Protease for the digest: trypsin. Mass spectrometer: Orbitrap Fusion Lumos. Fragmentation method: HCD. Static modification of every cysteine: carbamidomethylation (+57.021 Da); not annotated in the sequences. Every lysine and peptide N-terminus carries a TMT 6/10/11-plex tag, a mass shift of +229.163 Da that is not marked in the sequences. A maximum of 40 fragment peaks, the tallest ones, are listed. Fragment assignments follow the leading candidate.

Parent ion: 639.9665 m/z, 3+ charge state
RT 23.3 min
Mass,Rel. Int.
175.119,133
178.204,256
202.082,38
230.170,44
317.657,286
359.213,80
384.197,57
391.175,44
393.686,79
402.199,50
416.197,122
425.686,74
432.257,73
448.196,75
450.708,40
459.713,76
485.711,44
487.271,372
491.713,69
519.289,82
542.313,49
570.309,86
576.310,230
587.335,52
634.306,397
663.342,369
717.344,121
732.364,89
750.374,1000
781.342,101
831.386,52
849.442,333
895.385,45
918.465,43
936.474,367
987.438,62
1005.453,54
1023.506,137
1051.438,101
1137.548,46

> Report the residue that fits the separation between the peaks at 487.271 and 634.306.
The separation is 147.035, consistent with methionine (M) with oxidation at residue mass 147.035.

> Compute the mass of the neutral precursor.
Neutral mass = 3 × (m/z − 1.00728) = 1916.878 Da.

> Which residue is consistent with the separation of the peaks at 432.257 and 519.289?
Spacing 87.032 -> serine (S), residue mass 87.032.

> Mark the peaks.
175.119 is y1; 432.257 is y4; 519.289 is y5; 576.310 is y6; 663.342 is y7; 750.374 is y8; 849.442 is y9; 936.474 is y10; 1023.506 is y11; 1137.548 is y12; 359.213 is b1; 487.271 is b2; 634.306 is b3; 781.342 is b4; 895.385 is b5; 732.364 is y8-18; 918.465 is y10-18; 570.309 is b3-64; 717.344 is b4-64; 831.386 is b5-64; 1005.453 is b7-64; 1051.438 is b7-18; 202.082 is internal NS; 230.170 is whole tag

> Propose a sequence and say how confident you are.
EQM[+15.9949]M[+15.9949]NSSVSSGSGSLR
Certainty: secure

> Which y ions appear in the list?
y1, y4, y5, y6, y7, y8, y9, y10, y11 and y12.

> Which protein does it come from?
Disks large homolog 1 (Dlg1, Q811D0), residues 562 to 577.

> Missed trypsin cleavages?
Zero.

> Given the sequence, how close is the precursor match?
Compared with the calculated m/z (639.9663), the error amounts to +0.3 ppm.